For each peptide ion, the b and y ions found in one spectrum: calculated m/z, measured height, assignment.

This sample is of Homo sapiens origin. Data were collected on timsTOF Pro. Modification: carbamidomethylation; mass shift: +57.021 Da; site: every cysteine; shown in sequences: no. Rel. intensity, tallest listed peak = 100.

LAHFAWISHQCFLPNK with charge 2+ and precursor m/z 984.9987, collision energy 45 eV
```
ion 322.187: 93 b3
ion 358.208: 58 y3
ion 469.256: 55 b4
ion 540.293: 100 b5
ion 618.361: 68 y5
ion 726.372: 32 b6
ion 839.456: 35 b7
ion 1243.625: 47 y10
```

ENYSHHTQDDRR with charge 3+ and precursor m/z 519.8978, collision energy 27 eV
```
ion 244.093: 17 b2
ion 331.220: 18 y2
ion 345.170: 18 y5^2+
ion 395.694: 17 y6^2+
ion 407.156: 25 b3
ion 446.247: 4 y3
ion 464.223: 30 y7^2+
ion 494.188: 8 b4
ion 532.753: 18 y8^2+
ion 576.269: 100 y9^2+
ion 614.237: 10 b10^2+
ion 657.800: 33 y10^2+
ion 689.333: 11 y5
ion 714.822: 10 y11^2+
ion 768.306: 15 b6
ion 790.380: 17 y6
ion 869.354: 17 b7
ion 1112.439: 8 b9
```

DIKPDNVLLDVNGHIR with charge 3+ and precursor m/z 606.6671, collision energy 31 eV
```
ion 288.203: 5 y2
ion 342.172: 30 b6^2+
ion 357.213: 31 b3
ion 391.706: 30 b7^2+
ion 405.714: 23 y7^2+
ion 425.262: 20 y3
ion 448.248: 25 b8^2+
ion 454.266: 10 b4
ion 462.257: 44 y8^2+
ion 482.283: 31 y4
ion 504.790: 27 b9^2+
ion 569.293: 5 b5
ion 596.326: 100 y5
ion 682.868: 20 y12^2+
ion 683.336: 36 b6
ion 695.395: 29 y6
ion 731.394: 24 y13^2+
ion 782.404: 24 b7
ion 795.442: 5 y14^2+
ion 810.422: 94 y7
ion 895.488: 25 b8
ion 923.506: 18 y8
ion 1036.590: 20 y9
ion 1123.599: 10 b10
ion 1135.658: 24 y10
ion 1249.701: 11 y11
```

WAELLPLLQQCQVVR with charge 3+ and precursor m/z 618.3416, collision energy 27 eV
```
ion 258.124: 17 b2
ion 274.187: 69 y2
ion 373.256: 83 y3
ion 387.166: 14 b3
ion 459.235: 53 y7^2+
ion 500.250: 64 b4
ion 501.314: 99 y4
ion 515.777: 100 y8^2+
ion 613.334: 79 b5
ion 620.845: 44 y10^2+
ion 661.345: 69 y5
ion 677.387: 72 y11^2+
ion 710.387: 94 b6
ion 789.404: 62 y6
ion 823.471: 46 b7
ion 833.969: 32 y14^2+
ion 917.462: 33 y7
ion 936.555: 88 b8
ion 1030.546: 32 y8
ion 1064.614: 14 b9
```

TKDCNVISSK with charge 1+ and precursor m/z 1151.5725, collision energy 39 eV
```
ion 321.177: 84 y3
ion 718.319: 68 b6
ion 831.403: 42 b7
ion 918.435: 100 b8
ion 1005.467: 80 b9
```

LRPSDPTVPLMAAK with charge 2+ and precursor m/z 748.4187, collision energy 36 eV
```
ion 218.150: 31 y2
ion 289.187: 76 y3
ion 420.228: 41 y4
ion 569.304: 100 b5
ion 630.364: 12 y6
ion 666.357: 38 b6
ion 767.405: 36 b7
ion 866.473: 29 b8
ion 927.533: 83 y9
ion 1042.560: 11 y10
ion 1076.610: 11 b10
ion 1278.688: 11 b12
```

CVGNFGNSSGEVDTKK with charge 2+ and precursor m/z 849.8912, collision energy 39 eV
```
ion 260.106: 55 b2
ion 317.128: 67 b3
ion 376.255: 100 y3
ion 431.171: 41 b4
ion 491.282: 53 y4
ion 578.239: 76 b5
ion 590.351: 62 y5
ion 635.261: 37 b6
ion 776.415: 73 y7
ion 863.447: 47 y8
ion 950.479: 29 y9
ion 1064.522: 28 y10
ion 1121.543: 13 y11
ion 1208.500: 47 b12
ion 1268.612: 14 y12
ion 1439.676: 67 y14
```